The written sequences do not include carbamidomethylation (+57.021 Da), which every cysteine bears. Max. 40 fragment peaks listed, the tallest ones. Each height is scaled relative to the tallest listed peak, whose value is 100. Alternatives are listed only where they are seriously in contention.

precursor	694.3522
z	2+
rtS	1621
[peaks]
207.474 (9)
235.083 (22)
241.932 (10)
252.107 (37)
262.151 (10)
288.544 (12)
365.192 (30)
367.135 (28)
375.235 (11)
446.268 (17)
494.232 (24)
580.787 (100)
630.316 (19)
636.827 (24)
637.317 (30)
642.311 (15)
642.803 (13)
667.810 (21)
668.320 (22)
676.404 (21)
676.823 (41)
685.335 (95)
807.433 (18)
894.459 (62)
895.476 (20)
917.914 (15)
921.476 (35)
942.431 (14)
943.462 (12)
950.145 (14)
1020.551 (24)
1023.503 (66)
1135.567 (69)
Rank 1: AGVHEGYLDALSR
P(correct): 99%
Modified residues: none
Mass error: +0.5 ppm
Backbone bonds with an ion: 7 of 12
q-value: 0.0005
Protein: Putative glutamine amidotransferasec (FEAC_25160, A0A0D8FS27)
Location: 16-28
Species: Ferrimicrobium acidiphilum
Order not fixed by the main ion series: A1-G2, G6-D9, S12-R13
Peak annotations: y2 (262.151); y3 (375.235); y4 (446.268); y8 (894.459); y9 (1023.503); y10++ (580.787); y11++ (630.316); b4 (365.192); b5 (494.232); b9 (942.431); precursor-H2O++ (685.335)

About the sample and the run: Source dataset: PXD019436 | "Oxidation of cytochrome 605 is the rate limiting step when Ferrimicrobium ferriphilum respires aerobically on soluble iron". The sample was obtained from Ferrimicrobium acidiphilum DSM 19497. Sample conditions: strain: DSM 19497; material: cells. Proteins were digested with trypsin. The spectra come from Orbitrap Fusion, and fragmentation was by HCD.